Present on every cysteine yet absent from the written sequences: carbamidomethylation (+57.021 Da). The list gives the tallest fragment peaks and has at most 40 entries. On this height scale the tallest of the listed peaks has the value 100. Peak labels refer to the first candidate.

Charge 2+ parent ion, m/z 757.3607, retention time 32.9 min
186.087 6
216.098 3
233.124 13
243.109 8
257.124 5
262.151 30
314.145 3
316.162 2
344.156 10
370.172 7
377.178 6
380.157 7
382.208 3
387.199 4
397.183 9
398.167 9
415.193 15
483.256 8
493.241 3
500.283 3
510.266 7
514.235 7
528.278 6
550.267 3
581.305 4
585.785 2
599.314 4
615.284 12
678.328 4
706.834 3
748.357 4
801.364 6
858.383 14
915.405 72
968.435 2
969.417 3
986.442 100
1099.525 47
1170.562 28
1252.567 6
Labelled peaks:
m/z 186.087: internal GQ
m/z 216.098: b3
m/z 243.109: internal GGQ
m/z 257.124: internal GQA
m/z 262.151: y2
m/z 314.145: internal GGQA
m/z 316.162: a4
m/z 344.156: b4
m/z 377.178: y3
m/z 387.199: a5
m/z 397.183: b5-H2O
m/z 398.167: b5-NH3
m/z 415.193: b5
m/z 500.283: a6
m/z 510.266: b6-H2O
m/z 514.235: y4
m/z 528.278: b6
m/z 550.267: y10++
m/z 581.305: b7-H2O
m/z 585.785: y11++
m/z 599.314: b7
m/z 615.284: y5
m/z 678.328: y13++
m/z 706.834: y14++
m/z 748.357: parent-H2O++
m/z 801.364: y6
m/z 858.383: y7
m/z 915.405: y8
m/z 968.435: y9-H2O
m/z 969.417: y9-NH3
m/z 986.442: y9
m/z 1099.525: y10
m/z 1170.562: y11
m/z 1252.567: b13
Candidate peptides:
1. TGGQALAGGWTHDSR, confident
Mods: none
Elemental formula: C63H96N22O22
Theoretical neutral mass: 1512.7070 Da
Mass error: -0.1 ppm
Matched intensity: 92%
Bond coverage: 13 of 14
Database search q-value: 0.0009
From protein: NADH dehydrogenase [ubiquinone] flavoprotein 1, mitochondrial (CTHT_0040970, G0SA46)
Position in protein: 483-497
Neutral mass: 1512.707 Da
Order not fixed by the main ion series: S14-R15

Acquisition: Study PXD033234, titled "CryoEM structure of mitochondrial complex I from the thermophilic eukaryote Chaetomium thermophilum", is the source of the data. Organism(s): Thermochaetoides thermophila. The peptides come from proteins digested with trypsin. Precursors were fragmented using HCD; instrument: Orbitrap Fusion Lumos.